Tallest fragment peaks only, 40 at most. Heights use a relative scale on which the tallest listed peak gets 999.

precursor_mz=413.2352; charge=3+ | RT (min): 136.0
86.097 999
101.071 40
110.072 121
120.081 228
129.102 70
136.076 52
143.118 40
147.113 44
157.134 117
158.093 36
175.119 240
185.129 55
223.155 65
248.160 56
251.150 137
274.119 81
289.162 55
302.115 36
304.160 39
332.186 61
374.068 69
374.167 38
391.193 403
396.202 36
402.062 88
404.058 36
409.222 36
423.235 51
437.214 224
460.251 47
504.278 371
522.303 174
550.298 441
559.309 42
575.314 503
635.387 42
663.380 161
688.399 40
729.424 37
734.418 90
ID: HLGELLALSER
Confidence: very high
Modified residues: none | Molecular formula: C54H92N16O17 | Theoretical neutral mass: 1236.6826 Da | Cleavages seen: 8 of 10 | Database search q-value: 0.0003 | Order not shown by the fragments: H1-L2, G3-E4
Matched peaks: 86.097 = imm L/I | 110.072 = imm H | 157.134 = internal LA-28 | 158.093 = y1-17 | 175.119 = y1 | 185.129 = internal LA | 223.155 = a2 | 251.150 = b2 | 304.160 = y2 | 374.167 = y3-17 | 391.193 = y3 | 409.222 = a4 | 437.214 = b4 | 504.278 = y4 | 522.303 = a5 | 550.298 = b5 | 575.314 = y5 | 635.387 = a6 | 663.380 = b6 | 688.399 = y6 | 734.418 = b7

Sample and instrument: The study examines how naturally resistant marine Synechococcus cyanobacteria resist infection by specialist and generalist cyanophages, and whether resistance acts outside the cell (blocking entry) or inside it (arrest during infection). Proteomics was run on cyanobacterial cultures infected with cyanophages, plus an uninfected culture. The sample: organism: Synechococcus; treatment: cyanophage infection. Digestion was done with trypsin. Spectra were recorded on Q Exactive using HCD fragmentation.